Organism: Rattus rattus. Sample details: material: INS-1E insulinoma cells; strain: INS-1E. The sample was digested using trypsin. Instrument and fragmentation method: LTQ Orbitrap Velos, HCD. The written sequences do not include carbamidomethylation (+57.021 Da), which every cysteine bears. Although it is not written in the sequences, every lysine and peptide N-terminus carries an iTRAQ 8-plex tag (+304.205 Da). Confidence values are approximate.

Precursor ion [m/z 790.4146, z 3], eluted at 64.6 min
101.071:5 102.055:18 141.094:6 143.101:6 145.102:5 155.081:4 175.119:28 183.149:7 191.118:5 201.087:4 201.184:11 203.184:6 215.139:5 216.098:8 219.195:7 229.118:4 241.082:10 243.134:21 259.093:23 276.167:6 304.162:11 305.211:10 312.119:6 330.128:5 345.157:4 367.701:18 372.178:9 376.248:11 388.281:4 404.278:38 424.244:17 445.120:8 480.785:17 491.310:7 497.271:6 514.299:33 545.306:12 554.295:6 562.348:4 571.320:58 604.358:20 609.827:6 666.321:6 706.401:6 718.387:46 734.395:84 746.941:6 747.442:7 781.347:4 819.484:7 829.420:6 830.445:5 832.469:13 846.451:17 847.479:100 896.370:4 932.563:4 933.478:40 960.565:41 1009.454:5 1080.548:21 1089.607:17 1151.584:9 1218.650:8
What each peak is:
* 175.119 = y1
* 304.162 = y2
* 514.299 = y4
* 571.320 = y5
* 718.387 = y6
* 846.451 = y7
* 933.478 = y8
* 1080.548 = y9
* 1151.584 = y10
* 404.278 = b1
* 491.310 = b2
* 734.395 = b4
* 847.479 = b5
* 960.565 = b6
* 1089.607 = b7
* 1218.650 = b8
* 497.271 = y4-NH3
* 554.295 = y5-NH3
* 829.420 = y7-NH3
* 706.401 = a4
* 819.484 = a5
* 932.563 = a6
* 155.081 = internal GP
* 201.087 = internal EA
* 215.139 = internal EL-CO
* 216.098 = internal SQ
* 241.082 = internal EE-H2O
* 243.134 = internal EL
* 259.093 = internal EE
* 312.119 = internal EEA-H2O
* 330.128 = internal EEA
* 372.178 = internal LEE
* 101.071 = Imm-Q
* 102.055 = Imm-E
* 305.211 = tag ion
Rank 1: VSNELLEEAFSQFGPIER
ID confidence: near certain, 99%
Molecular formula: C99[13C]7H165N26[15N]O34; Bond coverage: 15 of 17; Order taken from the database: N3-E4, P15-I16